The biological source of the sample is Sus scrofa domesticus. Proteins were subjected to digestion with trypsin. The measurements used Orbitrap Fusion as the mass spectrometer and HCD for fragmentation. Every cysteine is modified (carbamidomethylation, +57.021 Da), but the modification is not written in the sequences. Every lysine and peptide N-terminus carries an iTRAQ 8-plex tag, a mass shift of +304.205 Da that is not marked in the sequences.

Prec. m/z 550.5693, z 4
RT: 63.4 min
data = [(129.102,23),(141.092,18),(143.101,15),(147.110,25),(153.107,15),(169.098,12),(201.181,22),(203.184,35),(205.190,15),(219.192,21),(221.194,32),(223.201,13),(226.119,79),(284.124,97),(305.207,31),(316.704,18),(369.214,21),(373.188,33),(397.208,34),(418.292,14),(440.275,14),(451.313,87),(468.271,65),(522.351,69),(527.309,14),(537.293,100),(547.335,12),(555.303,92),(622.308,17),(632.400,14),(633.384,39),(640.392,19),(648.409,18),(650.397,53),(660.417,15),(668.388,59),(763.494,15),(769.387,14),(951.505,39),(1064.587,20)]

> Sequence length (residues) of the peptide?
Its length is 14 residues.

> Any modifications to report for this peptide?
Negative.

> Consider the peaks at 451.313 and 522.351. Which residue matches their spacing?
The distance between the peaks is 71.038, which fits the residue mass of alanine (A), 71.037.

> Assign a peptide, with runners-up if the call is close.
YSLPADLPQFIQAK
Chance of being right: 99%

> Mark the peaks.
169.098: internal PA | 226.119: internal PQ | 284.124: internal PAD | 397.208: internal LPAD | 440.275: a1 | 451.313: y1 | 468.271: b1 | 522.351: y2 | 527.309: a2 | 537.293: b2-H2O | 555.303: b2 | 632.400: y3-H2O | 633.384: y3-NH3 | 640.392: a3 | 668.388: b3 | 763.494: y4 | 951.505: b6 | 1064.587: b7

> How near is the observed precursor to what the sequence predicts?
Calc. m/z 550.5713, error -3.6 ppm.

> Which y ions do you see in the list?
y1, y2 and y4.

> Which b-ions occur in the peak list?
b1, b2, b3, b6 and b7.